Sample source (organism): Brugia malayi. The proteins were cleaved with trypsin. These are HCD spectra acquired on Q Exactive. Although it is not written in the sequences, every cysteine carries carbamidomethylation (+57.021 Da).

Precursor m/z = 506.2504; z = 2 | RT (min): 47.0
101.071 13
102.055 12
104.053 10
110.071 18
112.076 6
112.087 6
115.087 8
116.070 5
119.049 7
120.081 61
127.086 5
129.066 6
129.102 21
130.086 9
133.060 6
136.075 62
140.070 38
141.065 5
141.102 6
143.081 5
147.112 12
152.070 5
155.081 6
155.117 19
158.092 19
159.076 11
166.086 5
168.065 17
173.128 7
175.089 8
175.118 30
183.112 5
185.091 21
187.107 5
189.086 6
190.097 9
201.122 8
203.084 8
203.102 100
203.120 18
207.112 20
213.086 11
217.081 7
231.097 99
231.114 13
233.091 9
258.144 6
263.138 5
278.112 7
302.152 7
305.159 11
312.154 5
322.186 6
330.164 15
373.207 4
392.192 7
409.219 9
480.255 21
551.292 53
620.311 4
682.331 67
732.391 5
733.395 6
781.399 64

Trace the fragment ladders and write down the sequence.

Given a precursor m/z of 506.2504 and a charge of 2+, the neutral mass equals 1010.486 Da.

y series, reading in from the C-terminus, initial value water plus a proton (19.018):
y1 175.118: +156.100 = R
y2 322.186: +147.068 = F
y3 409.219: +87.033 = S
y4 480.255: +71.036 = A
y5 551.292: +71.037 = A
y6 682.331: +131.039 = M
y7 781.399: +99.068 = V
From the final y ion to the full peptide (MH+): 230.09 = possibly E + T, or M + V (order not shown)

b-ion series, N-terminus onward, starting at 1.007 (a proton):
b2 231.097: +230.090 = possibly E + T, or M + V (order not shown)
b3 330.164: +99.067 = V

Putting the steps together: [230.090 Da]VMAASFR. This is not a full sequence.

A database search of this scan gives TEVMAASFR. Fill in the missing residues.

Gap 230.090 -> TE (230.090)
Its calculated mass is 1010.486 Da, and the precursor gives 1010.486.

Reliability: 99%
Fragment matches: 102.055 is imm. E, 104.053 is imm. M, 112.087 is imm. R-NH3, 115.087 is internal AA-CO, 120.081 is imm. F, 141.065 is internal AS-H2O, 143.081 is internal AA, 158.092 is y1-NH3, 159.076 is internal AS, 175.089 is internal MA-CO, 175.118 is y1, 203.084 is internal MA, 203.102 is a2, 203.120 is internal VM-CO, 213.086 is b2-H2O, 231.097 is b2, 231.114 is internal VM, 302.152 is internal VMA, 305.159 is y2-NH3, 312.154 is b3-H2O, 322.186 is y2, 330.164 is b3, 392.192 is y3-NH3, 409.219 is y3, 480.255 is y4, 551.292 is y5, 682.331 is y6, 781.399 is y7